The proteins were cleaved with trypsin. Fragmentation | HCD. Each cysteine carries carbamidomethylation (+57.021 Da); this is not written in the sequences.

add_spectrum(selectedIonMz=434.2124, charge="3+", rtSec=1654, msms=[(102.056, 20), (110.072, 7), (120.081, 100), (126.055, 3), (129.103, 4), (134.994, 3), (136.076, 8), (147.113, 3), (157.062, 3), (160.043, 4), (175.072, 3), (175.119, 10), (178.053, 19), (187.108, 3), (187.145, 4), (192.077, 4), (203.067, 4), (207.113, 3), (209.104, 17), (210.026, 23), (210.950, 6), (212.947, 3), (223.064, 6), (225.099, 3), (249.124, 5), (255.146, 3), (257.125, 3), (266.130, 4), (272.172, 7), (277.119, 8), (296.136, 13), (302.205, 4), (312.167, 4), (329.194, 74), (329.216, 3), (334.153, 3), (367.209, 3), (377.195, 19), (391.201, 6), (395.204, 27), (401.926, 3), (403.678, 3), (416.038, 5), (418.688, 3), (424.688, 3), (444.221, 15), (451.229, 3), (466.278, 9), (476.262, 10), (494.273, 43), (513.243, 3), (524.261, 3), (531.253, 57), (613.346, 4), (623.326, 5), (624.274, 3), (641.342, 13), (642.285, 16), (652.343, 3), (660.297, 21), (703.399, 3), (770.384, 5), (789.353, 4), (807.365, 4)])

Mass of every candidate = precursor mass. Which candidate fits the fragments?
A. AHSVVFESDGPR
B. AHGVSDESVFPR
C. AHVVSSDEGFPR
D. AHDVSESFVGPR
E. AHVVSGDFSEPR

AHSVVFESDGPR, choice A. Matched fragment ions of the b and y series: 14 for A, 4 for B, 6 for C, 4 for D and 5 for E.

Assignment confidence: fairly confident, 90%
Assigned peaks:
y1	175.119
y2	272.172
y3	329.194
y4	444.221
y5	531.253
y5++	266.130
y6	660.297
y7	807.365
b2	209.104
b3	296.136
b4	395.204
b5	494.273
b6	641.342
b7	770.384
y2-NH3	255.146
y3-NH3	312.167
y5-H2O	513.243
y5-H2O++	257.125
y6-H2O	642.285
y7-H2O	789.353
b4-H2O	377.195
b5-H2O	476.262
b6-H2O	623.326
a4	367.209
a5	466.278
a6	613.346
int SD-CO	175.072
int SV	187.108
int SD	203.067
int HS	225.099
int FE-CO	249.124
int FE	277.119
imm. E	102.056
imm. H	110.072
imm. F	120.081